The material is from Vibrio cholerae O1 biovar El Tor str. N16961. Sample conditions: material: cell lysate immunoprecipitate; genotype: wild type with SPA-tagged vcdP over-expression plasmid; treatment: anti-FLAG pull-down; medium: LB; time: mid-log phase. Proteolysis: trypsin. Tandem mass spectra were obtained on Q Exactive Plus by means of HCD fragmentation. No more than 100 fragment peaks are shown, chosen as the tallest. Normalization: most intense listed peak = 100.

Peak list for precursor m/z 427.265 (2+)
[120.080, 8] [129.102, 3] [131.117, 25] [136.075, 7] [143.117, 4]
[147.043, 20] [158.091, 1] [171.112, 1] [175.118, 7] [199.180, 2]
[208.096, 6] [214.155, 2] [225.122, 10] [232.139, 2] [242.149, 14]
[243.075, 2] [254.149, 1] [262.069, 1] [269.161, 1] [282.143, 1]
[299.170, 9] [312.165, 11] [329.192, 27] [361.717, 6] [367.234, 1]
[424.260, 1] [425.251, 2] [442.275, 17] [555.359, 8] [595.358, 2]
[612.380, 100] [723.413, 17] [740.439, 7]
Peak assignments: 143.117 = int. GI-CO, 158.091 = y1-NH3+, 171.112 = int. GI, 175.118 = y1+, 214.155 = a2+, 225.122 = b2-NH3+, 232.139 = y2+, 242.149 = b2+, 282.143 = b3-NH3+, 299.170 = b3+, 312.165 = y3-NH3+, 329.192 = y3+, 425.251 = y4-NH3+, 442.275 = y4+, 555.359 = y5+, 595.358 = y6-NH3+, 612.380 = y6+, 723.413 = y7-NH3+, 740.439 = y7+
Proposed peptide: LQGILPGR
How sure: high
Modifications: none | Monoisotopic mass: 852.5181 Da | Intensity explained: 74% | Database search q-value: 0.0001 | Source protein: cyclic-guanylate-specific phosphodiesterase (VC_0653, Q9KU70) | Location: 507-514 | Neutral mass: 852.515 Da | Residues the ladder does not order: none